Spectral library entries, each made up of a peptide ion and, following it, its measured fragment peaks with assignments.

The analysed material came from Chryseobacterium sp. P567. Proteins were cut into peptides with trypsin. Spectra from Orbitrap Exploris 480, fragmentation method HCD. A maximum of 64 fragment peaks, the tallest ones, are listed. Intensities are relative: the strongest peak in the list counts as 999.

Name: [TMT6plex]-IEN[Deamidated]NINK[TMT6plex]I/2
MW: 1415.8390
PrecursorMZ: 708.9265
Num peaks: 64
136.075 81
173.149 60
175.156 46
188.159 34
202.077 138
230.170 750 whole tag
233.128 105
261.123 35
315.259 213 a1
318.144 50
343.254 292 b1
362.170 34
376.275 146
444.301 68 a2
472.296 290 b2
489.360 158 y2
490.307 236
491.247 39
515.338 55
539.338 148
587.323 999 b3
603.402 180 y3
629.382 77
643.378 135 b7++
652.384 405
654.311 49
668.381 41
685.479 43
686.415 37
699.434 45 internal-NINK[TMT6plex]
699.921 85 precursor-H2O++
700.414 127 precursor-NH3++
701.365 128 b4
716.485 85 y4
717.440 73
723.332 78
731.376 41
741.342 196
755.413 87
786.457 44 a5
813.503 61 y5-NH3
814.448 72 b5
826.428 46
830.527 844 y5
854.425 126
899.550 69
925.462 153
928.491 107 b6
941.475 91
945.553 238 y6
1056.589 37 y7-H2O
1074.598 246 y7
1104.531 38
1130.626 32
1131.624 41
1149.640 33
1187.684 100
1201.591 37
1242.702 70
1244.705 73
1258.717 93
1259.720 201
1260.718 325
1262.726 345
Conf.: near certain, 99%

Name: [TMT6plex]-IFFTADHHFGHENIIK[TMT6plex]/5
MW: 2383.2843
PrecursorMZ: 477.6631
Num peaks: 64
110.071 368 immonium H
120.081 999 immonium F
136.076 31
145.097 29
167.092 19
202.078 77
230.170 205 whole tag
248.181 20
253.093 21 internal-DH
275.125 19 internal-HH
285.135 24 internal-HF
315.259 104 a1
324.129 30 internal-ADH
342.156 21 internal-HFG
343.254 317 b1
375.273 27
376.276 634 y1
430.183 61
430.679 20
438.202 35
444.575 18
452.196 35
462.328 51 a2
468.268 32
489.360 373 y2
490.323 407 b2
498.593 58
499.341 26
502.722 20
504.596 47
505.315 28
507.923 24
516.718 30
523.216 37
545.334 20
556.942 29 b12+++
564.734 21
573.739 84
583.299 26
585.242 25
588.953 42
593.843 20 y8++
594.957 61 b13+++
602.443 65 y3
608.261 22
609.397 20 a3
616.275 27
630.275 19
637.390 90 b3
637.938 20
638.438 23
638.941 36
644.402 23
662.372 56 y9++
666.355 25
692.853 27 b10-H2O++
701.858 21 b10++
716.487 75 y4
722.299 30
751.365 44
791.467 22 b5-H2O
845.529 32 y5
906.493 32 b6-H2O
924.503 52 b6
Conf.: near certain, 99%

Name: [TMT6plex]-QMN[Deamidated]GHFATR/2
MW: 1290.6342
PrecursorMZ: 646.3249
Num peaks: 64
110.071 121 immonium H
115.087 30
120.081 69 immonium F
158.092 54 y1-NH3
173.149 41
175.119 249 y1
175.156 30
176.160 41
188.160 32
195.087 42 internal-GH
202.078 343
230.170 379 whole tag
247.197 33
259.140 55 y2-NH3
276.166 46 y2
303.224 40
330.234 115 a1
331.218 162
342.156 48 internal-GHF
347.205 45 y3
358.229 273 b1
385.694 214
399.692 351 b5++
413.194 33 internal-GHFA
416.308 39
444.302 104
459.228 85
461.275 43 a2
473.227 134 b6++
489.269 120 b2
494.272 34 y4
507.279 124
508.745 89 b7++
531.334 135
532.312 34
548.360 35
550.265 56 b8-H2O++
574.376 227
604.296 584 b3
628.351 100
631.331 34 y5
637.319 83 precursor-H2O++
637.813 115 precursor-NH3++
661.318 150 b4
671.325 57 y6-NH3
688.352 999 y6
714.334 32
757.374 75
770.383 36 a5
785.369 53 y7-H2O
786.359 41 y7-NH3
798.376 142 b5
803.377 213 y7
917.446 34 a6
934.419 173 y8
945.445 54 b6
1016.479 38 b7
1062.478 61
1099.508 37
1116.494 41
1117.512 57
1119.506 38
1133.516 140
1134.515 297
Conf.: near certain, 99%

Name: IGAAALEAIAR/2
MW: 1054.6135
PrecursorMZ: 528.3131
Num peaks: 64
110.071 147
112.087 23 immonium R-NH3
115.086 82 internal-AA-CO
120.081 193
136.076 107
143.081 91 internal-AA
143.118 85 a2
155.081 65
157.133 97 internal-AL-CO
158.092 40 y1-NH3
166.086 79
169.097 40
171.113 708 b2
175.119 229 y1
185.128 82 internal-AL
197.128 122
200.103 191 internal-GAA
201.087 29 internal-EA
202.078 154
211.144 20
214.119 68 internal-AAA
226.119 32
229.129 90 y2-NH3
230.170 105
242.150 413 b3
243.133 30 internal-LE
243.146 48
246.156 72 y2
248.181 26
256.166 41 internal-AAL
268.166 79
271.140 215 internal-GAAA
285.192 85 a4
313.187 87 b4
314.171 129 internal-ALE
329.238 26
339.203 64
342.214 43 y3-NH3
356.230 59 a5
359.240 63 y3
361.211 41
363.142 37
376.275 84
381.151 67
384.224 62 b5
385.208 99 internal-AALE
400.276 28
413.251 23 y4-NH3
415.292 28
428.306 32
430.277 368 y4
456.246 60
457.299 34
474.294 113
541.307 42 y5-H2O
542.293 21 y5-NH3
559.320 509 y5
584.303 34
672.403 595 y6
685.393 54
743.440 674 y7
814.479 468 y8
885.514 259 y9
942.536 999 y10
Conf.: near certain, 99%

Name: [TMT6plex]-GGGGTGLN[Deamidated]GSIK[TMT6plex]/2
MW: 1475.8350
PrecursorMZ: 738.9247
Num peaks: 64
173.149 33
176.160 44
188.159 37
202.078 154
230.170 545 whole tag
287.192 70 b1
344.213 51 b2
350.185 24
365.238 43
376.276 336 y1
385.704 47
393.234 107
401.235 41 b3
458.256 49 b4
489.360 70 y2
490.319 54
512.307 25
531.309 43 a5
540.302 172
559.304 89 b5
576.393 58 y3
583.345 54
611.339 276
616.325 177 b6
628.365 131
633.413 999 y4
676.382 52
699.360 27
701.415 152 a7
702.432 47
707.921 26
711.402 129 b7-H2O
716.914 82
717.365 38
729.409 211 b7
729.919 155 precursor-H2O++
731.416 37 y5-NH3
746.442 24
747.421 103
748.440 333 y5
763.413 81
788.409 142
826.421 27 b8-H2O
834.457 30
844.435 918 b8
861.523 39 y6
901.488 115
918.546 75 y7
960.492 35 a10
988.488 122 b10
1019.594 26 y8
1032.535 26
1033.535 29
1073.578 57 a11
1076.616 30 y9
1101.571 91 b11
1119.582 55
1190.659 46 y11
1247.677 100
1301.698 65
1304.710 31
1318.714 195
1319.716 444
1322.724 184
Conf.: near certain, 99%